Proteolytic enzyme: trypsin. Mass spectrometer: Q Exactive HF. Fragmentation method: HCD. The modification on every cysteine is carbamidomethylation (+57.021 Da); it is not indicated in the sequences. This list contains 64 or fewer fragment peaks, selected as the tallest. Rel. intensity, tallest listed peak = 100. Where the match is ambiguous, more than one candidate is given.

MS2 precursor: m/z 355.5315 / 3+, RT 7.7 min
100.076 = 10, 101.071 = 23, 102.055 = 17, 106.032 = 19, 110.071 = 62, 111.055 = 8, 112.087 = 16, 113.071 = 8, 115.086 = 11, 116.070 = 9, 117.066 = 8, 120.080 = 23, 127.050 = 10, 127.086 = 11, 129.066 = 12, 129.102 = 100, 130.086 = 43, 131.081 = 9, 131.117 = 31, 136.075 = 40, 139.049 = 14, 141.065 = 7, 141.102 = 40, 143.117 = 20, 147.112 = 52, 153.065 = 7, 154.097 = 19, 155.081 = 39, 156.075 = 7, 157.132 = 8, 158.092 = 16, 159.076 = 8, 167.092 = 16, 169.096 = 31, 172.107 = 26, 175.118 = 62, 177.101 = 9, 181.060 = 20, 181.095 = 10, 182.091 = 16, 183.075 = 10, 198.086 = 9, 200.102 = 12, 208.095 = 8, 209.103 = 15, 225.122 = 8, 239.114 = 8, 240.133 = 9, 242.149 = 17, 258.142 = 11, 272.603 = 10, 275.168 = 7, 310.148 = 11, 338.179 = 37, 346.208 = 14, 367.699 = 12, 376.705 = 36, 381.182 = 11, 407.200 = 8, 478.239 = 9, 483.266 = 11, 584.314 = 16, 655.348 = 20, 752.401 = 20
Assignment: IQAPATHAQK, 99%
Formula: C46H77N15O14
Error: -4.5 ppm
Intensity explained: 40%
Bonds covered: 8 of 9
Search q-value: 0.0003
Neutral mass: 1063.573 Da
Residues the ladder does not order: I1-Q2
Fragment assignments: 147.112: y1, 275.168: y2, 346.208: y3, 483.266: y4, 584.314: y5, 655.348: y6, 752.401: y7, 376.705: y7(2+), 242.149: b2, 129.102: y1-18, 130.086: y1-17, 258.142: y2-17, 367.699: y7-18(2+), 225.122: b2-17, 240.133: int. APA, 310.148: int. ATH, 407.200: int. PATH, 478.239: int. PATHA, 101.071: imm(Q), 110.071: imm(H)